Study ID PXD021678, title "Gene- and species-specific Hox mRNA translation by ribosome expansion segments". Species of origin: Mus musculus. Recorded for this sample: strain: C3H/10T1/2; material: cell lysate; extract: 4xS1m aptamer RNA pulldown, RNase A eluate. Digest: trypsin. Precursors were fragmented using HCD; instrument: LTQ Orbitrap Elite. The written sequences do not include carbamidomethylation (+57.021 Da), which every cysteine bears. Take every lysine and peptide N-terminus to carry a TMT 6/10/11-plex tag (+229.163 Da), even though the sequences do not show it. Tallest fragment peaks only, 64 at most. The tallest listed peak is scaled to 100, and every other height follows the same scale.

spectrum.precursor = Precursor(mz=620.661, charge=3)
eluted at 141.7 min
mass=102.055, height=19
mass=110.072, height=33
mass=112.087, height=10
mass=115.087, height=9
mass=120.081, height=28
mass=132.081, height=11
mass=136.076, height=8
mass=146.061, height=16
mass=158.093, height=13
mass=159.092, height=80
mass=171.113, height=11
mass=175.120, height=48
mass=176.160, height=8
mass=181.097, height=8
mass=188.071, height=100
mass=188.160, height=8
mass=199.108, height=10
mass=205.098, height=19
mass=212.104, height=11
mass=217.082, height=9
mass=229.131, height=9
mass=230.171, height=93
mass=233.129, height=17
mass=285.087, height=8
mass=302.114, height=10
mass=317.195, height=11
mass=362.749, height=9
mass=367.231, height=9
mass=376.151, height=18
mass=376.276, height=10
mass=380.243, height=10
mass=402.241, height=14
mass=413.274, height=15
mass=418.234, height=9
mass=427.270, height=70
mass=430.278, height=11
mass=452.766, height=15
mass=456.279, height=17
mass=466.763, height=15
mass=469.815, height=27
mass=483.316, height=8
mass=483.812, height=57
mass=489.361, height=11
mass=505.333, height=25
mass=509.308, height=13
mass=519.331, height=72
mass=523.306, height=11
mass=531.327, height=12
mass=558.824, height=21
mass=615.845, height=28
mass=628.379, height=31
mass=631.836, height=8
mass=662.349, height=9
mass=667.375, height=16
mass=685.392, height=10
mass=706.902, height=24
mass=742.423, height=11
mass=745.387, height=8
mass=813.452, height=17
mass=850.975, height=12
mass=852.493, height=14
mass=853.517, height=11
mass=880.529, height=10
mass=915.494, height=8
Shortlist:
#1 HKELAPYDENW - very high
Mods: only the fixed ones
Chemical formula: C80[13C]8H128N18[15N]2O24
Calculated monoisotopic mass: 1858.9619 Da
Explained intensity: 40%
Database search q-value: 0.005
Protein match: Small ribosomal subunit protein eS19 (Rps19, Q9CZX8)
Protein positions: 42-52
Species: Mus musculus
Stretches of unproven order: P6-D8, E9-N10
Fragment assignments: {"102.055": "E immonium", "110.072": "H immonium", "136.076": "Y immonium", "159.092": "W immonium", "205.098": "y1", "230.171": "tag ion", "302.114": "y2-NH3", "362.749": "b2 2+", "367.231": "b1", "376.151": "internal PYD", "427.270": "b3 2+", "483.812": "b4 2+", "519.331": "b5 2+", "706.902": "b8 2+"}